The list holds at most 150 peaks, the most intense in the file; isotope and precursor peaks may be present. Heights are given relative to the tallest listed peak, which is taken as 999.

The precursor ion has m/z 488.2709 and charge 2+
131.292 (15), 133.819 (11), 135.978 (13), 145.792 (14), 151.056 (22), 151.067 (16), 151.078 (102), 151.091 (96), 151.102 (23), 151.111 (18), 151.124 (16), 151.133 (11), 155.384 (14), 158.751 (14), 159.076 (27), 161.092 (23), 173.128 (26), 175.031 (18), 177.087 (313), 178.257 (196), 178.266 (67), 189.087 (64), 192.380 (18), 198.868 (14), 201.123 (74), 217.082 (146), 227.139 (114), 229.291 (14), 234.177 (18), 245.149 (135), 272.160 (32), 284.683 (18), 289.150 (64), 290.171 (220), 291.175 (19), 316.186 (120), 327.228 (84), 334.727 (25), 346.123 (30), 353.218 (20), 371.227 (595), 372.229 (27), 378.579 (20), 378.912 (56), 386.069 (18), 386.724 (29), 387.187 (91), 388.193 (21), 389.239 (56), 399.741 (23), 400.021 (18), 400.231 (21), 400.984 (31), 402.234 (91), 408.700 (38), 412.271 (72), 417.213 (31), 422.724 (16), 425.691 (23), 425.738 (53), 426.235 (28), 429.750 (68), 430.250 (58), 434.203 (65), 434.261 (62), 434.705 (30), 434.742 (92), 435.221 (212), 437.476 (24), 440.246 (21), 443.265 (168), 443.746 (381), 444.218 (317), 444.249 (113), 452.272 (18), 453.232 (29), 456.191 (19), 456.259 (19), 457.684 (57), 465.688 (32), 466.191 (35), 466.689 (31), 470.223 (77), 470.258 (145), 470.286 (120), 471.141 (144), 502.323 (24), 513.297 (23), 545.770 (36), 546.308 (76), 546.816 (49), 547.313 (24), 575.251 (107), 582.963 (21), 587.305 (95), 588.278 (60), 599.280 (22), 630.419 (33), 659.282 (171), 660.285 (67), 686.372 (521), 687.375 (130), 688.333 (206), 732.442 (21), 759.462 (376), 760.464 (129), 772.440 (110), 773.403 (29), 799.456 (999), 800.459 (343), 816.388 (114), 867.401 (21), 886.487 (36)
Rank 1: SEEKLVISA (99%)
Formula: C42H74N10O16
Precursor error: -1.2 ppm
Explained intensity: 51%
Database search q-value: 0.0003
Precursor neutral mass: 974.527 Da
Identified fragments: 159.076 y2-H2O | 173.128 int IS-CO | 177.087 y2 | 189.087 a2 | 201.123 int IS | 217.082 b2 | 272.160 y3-H2O | 290.171 y3 | 291.175 y3 isotope | 346.123 b3 | 371.227 y4-H2O | 372.229 y4-H2O isotope | 387.187 int EEK | 388.193 int EEK isotope | 389.239 y4 | 400.231 b7++ | 434.742 b8-H2O++ | 443.746 b8++ | 444.249 b8++ isotope | 502.323 y5 | 587.305 b5 | 630.419 y6 | 686.372 b6 | 687.375 b6 isotope | 759.462 y7 | 760.464 y7 isotope | 799.456 b7 | 800.459 b7 isotope | 886.487 b8

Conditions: Sample source (organism): Homo sapiens. There was no protease digestion in this experiment. MS/MS on Orbitrap Fusion Lumos, fragmentation by CID.